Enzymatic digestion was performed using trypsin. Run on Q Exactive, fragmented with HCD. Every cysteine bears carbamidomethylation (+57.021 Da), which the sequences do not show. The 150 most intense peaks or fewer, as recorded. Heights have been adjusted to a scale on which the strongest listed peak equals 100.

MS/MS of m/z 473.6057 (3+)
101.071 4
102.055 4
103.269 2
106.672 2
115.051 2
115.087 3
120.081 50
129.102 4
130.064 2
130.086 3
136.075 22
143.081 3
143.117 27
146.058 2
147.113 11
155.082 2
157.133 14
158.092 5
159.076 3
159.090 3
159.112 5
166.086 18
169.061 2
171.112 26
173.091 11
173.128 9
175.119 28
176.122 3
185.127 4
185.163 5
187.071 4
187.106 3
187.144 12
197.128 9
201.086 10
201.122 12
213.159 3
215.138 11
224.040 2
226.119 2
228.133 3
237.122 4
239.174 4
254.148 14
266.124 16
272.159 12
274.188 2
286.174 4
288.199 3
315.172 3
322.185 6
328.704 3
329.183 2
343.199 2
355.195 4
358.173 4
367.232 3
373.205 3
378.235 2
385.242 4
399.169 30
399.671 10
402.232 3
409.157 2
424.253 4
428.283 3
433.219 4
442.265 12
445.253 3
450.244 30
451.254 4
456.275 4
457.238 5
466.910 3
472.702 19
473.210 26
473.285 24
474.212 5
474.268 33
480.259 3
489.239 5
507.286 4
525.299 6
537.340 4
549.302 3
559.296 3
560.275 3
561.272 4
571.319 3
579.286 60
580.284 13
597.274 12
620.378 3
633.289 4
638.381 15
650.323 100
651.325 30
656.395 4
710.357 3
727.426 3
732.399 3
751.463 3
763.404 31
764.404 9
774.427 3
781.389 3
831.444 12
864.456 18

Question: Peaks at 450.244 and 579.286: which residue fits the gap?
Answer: The gap amounts to 129.042; the matching residue is glutamate (E) at residue mass 129.043.

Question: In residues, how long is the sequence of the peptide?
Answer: Number of residues: 13.

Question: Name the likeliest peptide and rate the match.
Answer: VALTGLTLAEQFR - very strong

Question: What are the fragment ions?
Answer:
- 175.119: y1
- 322.185: y2
- 450.244: y3
- 579.286: y4
- 650.323: y5
- 763.404: y6
- 864.456: y7
- 171.112: b2
- 385.242: b4
- 442.265: b5
- 656.395: b7
- 158.092: y1-NH3
- 433.219: y3-NH3
- 561.272: y4-H2O
- 633.289: y5-NH3
- 373.205: y6-H2O++
- 480.259: y8-H2O++
- 559.296: y10-H2O++
- 367.232: b4-H2O
- 424.253: b5-H2O
- 537.340: b6-H2O
- 638.381: b7-H2O
- 751.463: b8-H2O
- 143.117: a2
- 157.133: internal AL-CO
- 159.076: internal TG
- 173.091: internal AE-CO
- 185.127: internal AL
- 187.144: internal LT-CO
- 197.128: internal LT-H2O
- 201.086: internal AE
- 215.138: internal LT
- 254.148: internal LTG-H2O
- 272.159: internal LTG
- 286.174: internal ALT
- 101.071: immonium Q
- 102.055: immonium E
- 120.081: immonium F
- 176.122: y1 M+1
- 580.284: y4 M+1
- 651.325: y5 M+1
- 764.404: y6 M+1

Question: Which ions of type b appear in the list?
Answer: b2, b4, b5 and b7.

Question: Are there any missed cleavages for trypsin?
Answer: No.